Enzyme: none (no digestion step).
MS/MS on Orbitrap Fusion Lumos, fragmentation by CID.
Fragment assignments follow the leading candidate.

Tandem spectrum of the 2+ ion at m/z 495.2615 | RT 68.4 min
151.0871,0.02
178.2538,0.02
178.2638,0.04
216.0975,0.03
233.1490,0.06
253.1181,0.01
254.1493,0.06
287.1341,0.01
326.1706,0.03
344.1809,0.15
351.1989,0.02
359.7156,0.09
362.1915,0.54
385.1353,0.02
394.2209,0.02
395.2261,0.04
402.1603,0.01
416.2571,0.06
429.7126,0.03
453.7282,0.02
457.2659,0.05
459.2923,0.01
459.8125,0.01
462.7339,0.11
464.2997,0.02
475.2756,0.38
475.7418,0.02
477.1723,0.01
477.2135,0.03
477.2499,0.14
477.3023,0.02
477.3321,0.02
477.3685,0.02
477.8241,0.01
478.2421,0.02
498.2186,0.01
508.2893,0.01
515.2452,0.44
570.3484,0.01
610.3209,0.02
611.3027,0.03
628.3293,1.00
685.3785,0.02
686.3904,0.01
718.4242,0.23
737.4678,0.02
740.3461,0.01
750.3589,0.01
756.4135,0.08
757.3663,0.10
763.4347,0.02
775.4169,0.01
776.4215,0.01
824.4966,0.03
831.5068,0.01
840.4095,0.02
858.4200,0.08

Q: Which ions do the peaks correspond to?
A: y2 (233.1490) | y3 (362.1915) | y4 (475.2756) | b2 (216.0975) | b3 (287.1341) | b4 (402.1603) | b5 (515.2452) | b6 (628.3293) | b7 (757.3663) | b8 (858.4200) | y3-H2O (344.1809) | y4-H2O (457.2659) | y5-H2O (570.3484) | y6-H2O (685.3785) | y7-H2O (756.4135) | b4-NH3 (385.1353) | b5-NH3 (498.2186) | b6-H2O (610.3209) | b6-NH3 (611.3027) | b7-NH3 (740.3461) | b8-H2O (840.4095)

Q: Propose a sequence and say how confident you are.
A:
- TNADIIETL [99%]
Another precursor seems to contribute: ASLPLRVSF/2 at m/z 495.29, with y2 (253.1181) | y4 (508.2893) | y6 (718.4242) | b7 (737.4678) | b8 (824.4966) | y7 (831.5068)